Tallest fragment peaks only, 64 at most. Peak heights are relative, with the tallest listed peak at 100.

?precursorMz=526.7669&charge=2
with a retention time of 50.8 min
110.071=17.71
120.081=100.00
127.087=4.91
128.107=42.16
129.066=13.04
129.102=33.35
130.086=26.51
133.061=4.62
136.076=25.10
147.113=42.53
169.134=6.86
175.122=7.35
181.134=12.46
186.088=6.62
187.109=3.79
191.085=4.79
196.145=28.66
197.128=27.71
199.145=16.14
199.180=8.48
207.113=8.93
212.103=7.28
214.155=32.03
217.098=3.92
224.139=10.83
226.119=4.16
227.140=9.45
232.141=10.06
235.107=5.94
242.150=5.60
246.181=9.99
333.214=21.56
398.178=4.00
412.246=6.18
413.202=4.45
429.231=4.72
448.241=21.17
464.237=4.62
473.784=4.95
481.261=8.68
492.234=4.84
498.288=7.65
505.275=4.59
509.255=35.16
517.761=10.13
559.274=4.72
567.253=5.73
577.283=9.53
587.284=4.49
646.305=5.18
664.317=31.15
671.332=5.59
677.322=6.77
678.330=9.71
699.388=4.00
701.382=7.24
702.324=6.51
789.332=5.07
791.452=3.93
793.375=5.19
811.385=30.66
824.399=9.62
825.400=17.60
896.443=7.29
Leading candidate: QIFSEN(deam)SVK
P(correct): 0.99
Competing matches: none
Calculated monoisotopic mass: 1051.5186 Da
Error: +0.6 ppm
Bond coverage: 7 of 8
Fragment ions: y1 (147.11), y2 (246.18), y3 (333.21), y4 (448.24), y5 (577.28), y6 (664.32), y7 (811.39), b2 (242.15), y1-H2O (129.10), y1-NH3 (130.09), y5-H2O (559.27), y6-H2O (646.31), y7-H2O (793.38), b2-H2O (224.14), b5-H2O (587.28), a2 (214.16), precursor-H2O(2+) (517.76), SV internal (187.11), FS-CO internal (207.11), FS-H2O internal (217.10), FS internal (235.11), immonium F (120.08)

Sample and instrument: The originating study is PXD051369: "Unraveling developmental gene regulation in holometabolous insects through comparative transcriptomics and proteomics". Taxon: Bombyx mori. Sample details: material: whole animal; time: egg, freshly laid (white); stage: egg. Enzyme: trypsin. MS2 spectra: HCD, acquired on Orbitrap Exploris 480.